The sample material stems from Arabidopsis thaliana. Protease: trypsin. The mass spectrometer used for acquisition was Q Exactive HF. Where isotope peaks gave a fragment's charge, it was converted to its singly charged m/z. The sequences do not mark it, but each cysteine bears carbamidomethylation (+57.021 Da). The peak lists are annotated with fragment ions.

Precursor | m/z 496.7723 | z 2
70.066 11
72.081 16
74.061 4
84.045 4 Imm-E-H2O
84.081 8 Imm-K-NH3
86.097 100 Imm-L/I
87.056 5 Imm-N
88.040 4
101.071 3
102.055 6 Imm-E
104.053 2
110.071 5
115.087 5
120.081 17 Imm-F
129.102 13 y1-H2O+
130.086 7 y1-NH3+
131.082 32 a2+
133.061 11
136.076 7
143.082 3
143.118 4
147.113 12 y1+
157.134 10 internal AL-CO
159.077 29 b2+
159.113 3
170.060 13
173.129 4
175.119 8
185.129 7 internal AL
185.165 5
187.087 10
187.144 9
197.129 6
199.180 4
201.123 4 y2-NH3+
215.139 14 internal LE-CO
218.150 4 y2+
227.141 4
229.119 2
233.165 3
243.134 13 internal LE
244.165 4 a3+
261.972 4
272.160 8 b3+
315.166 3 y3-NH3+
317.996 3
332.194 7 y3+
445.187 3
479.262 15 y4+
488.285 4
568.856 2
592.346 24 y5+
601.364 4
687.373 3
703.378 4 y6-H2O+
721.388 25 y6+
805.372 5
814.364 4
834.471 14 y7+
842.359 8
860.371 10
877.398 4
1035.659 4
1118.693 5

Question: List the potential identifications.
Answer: SALELFNAK
Estimated probability: 99%

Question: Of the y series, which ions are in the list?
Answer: y1, y2, y3, y4, y5, y6 and y7.

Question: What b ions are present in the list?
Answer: b2 and b3.

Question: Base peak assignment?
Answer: Ion: Imm-L/I. m/z: 86.097. Corresponds to the immonium ion of leucine or isoleucine.